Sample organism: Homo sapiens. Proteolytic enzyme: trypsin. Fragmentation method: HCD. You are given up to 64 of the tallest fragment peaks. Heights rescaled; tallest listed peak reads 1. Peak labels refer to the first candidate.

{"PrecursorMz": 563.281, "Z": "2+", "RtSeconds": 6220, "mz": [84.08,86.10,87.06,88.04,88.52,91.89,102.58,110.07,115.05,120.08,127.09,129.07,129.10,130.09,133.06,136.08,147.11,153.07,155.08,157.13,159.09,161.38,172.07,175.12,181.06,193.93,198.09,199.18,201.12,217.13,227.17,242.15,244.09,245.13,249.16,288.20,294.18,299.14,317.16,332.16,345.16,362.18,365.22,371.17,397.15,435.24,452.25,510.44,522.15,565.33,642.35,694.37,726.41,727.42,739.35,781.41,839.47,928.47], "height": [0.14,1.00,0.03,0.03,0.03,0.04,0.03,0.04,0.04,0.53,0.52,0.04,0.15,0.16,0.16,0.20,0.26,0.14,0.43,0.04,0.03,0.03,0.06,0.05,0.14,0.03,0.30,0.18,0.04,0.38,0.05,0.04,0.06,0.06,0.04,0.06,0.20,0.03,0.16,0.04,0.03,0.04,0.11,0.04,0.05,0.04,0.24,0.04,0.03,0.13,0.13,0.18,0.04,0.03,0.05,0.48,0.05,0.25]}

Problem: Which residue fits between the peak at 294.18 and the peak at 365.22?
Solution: Here the gap is 71.04, a match for alanine (A) with its residue mass of 71.04.

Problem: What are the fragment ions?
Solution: 147.11 y1 +K; 294.18 y2 +F; 365.22 y3 +A; 452.25 y4 +S; 565.33 y5 +I; 694.37 y6 +E; 781.41 y7 +S; 928.47 y8 +F; 198.09 b2 +(+43.01)-GP; 345.16 b3 +F; 129.10 y1-H2O; 130.09 y1-NH3; 317.16 a3; 201.12 internal IS; 217.13 internal PF-CO; 245.13 internal PF; 84.08 immonium K-NH3; 86.10 immonium L/I; 120.08 immonium F

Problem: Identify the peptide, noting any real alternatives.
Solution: (+43.01)-GPFSEISAFK, very high

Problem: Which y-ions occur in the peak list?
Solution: y1, y2, y3, y4, y5, y6, y7 and y8.

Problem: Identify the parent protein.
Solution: Host cell factor 1 (HCFC1, P51610), residues 1875 to 1884.

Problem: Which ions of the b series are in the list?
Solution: b2 and b3.